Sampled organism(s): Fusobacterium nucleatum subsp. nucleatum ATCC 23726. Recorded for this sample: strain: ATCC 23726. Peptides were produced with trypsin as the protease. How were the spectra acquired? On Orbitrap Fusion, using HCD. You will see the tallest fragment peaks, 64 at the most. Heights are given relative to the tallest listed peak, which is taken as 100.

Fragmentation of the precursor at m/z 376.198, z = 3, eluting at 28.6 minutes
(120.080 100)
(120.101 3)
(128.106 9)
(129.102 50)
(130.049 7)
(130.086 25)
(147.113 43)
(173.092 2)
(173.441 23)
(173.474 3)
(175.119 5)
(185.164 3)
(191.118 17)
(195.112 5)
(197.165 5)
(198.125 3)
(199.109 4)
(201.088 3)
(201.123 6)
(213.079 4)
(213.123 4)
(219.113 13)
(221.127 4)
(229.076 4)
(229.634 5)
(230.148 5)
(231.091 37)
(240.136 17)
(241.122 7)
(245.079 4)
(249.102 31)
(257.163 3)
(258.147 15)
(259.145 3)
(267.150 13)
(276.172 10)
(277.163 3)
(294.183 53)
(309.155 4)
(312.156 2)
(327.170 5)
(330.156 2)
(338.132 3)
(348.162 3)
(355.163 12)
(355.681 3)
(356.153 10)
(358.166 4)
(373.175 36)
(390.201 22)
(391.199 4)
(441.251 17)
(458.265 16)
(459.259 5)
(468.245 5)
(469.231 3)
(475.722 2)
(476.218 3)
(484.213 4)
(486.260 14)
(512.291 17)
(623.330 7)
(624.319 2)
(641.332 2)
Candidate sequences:
1) KEDIEAFFK	99%
Mods: none
Chemical formula: C53H79N11O16
Monoisotopic mass: 1125.5706 Da
Matched intensity: 66%
Ion assignments:
120.080: immonium F
294.183: y2
129.102: y1-H2O
147.113: y1
373.175: b3
130.086: y1-NH3
512.291: y4
191.118: int. AF-CO
240.136: b2-H2O
441.251: y3
458.265: a4
258.147: b2
486.260: b4
219.113: int. AF
355.163: b3-H2O
276.172: y2-H2O
623.330: y5-H2O
241.122: b2-NH3
468.245: b4-H2O
230.148: a2
358.166: int. EDI
245.079: int. ED
221.127: y3++
201.088: int. EA
469.231: b4-NH3
641.332: y5
173.092: int. EA-CO